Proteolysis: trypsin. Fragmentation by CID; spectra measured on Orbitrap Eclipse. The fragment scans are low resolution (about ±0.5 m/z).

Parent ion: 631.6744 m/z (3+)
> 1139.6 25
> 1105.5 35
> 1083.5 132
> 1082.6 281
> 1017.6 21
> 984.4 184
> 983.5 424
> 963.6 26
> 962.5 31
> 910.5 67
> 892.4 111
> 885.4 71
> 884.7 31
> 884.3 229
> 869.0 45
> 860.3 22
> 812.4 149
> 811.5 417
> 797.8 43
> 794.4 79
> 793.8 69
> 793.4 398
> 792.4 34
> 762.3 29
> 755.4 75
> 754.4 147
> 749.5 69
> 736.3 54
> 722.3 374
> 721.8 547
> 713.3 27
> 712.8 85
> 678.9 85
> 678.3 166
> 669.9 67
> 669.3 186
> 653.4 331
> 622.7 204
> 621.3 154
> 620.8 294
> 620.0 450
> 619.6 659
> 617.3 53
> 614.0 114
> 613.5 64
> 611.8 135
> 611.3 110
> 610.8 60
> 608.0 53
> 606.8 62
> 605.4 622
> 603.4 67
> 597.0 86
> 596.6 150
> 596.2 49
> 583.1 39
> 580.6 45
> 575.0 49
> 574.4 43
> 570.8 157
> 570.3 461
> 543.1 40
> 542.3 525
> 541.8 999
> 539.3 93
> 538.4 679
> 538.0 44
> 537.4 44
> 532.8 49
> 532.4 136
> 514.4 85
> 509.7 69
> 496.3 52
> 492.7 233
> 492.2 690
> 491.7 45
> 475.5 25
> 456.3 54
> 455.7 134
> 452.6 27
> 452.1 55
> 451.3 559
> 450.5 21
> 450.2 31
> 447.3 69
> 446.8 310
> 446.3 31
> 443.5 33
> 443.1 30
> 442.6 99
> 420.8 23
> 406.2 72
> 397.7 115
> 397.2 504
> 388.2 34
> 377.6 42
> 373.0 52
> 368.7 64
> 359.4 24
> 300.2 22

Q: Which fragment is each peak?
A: 451.3 y1; 538.4 y2; 653.4 y3; 754.4 y4; 811.5 y5; 910.5 y6; 455.7 y6²⁺; 605.4 y9²⁺; 406.2 b1; 884.3 b5; 983.5 b6; 492.2 b6²⁺; 1082.6 b7; 541.8 b7²⁺; 1139.6 b8; 621.3 b9²⁺; 678.3 b10²⁺; 721.8 b11²⁺; 611.8 b9-H2O²⁺; 669.3 b10-H2O²⁺; 712.8 b11-H2O²⁺; 570.3 b8²⁺ or y8²⁺; 452.1 y1+i; 539.3 y2+i; 812.4 y5+i; 984.4 b6+i; 1083.5 b7+i

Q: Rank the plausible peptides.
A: (+304.21)-TYDAEVVGTDSK(+304.21)
How sure: 0.99
Also possible: -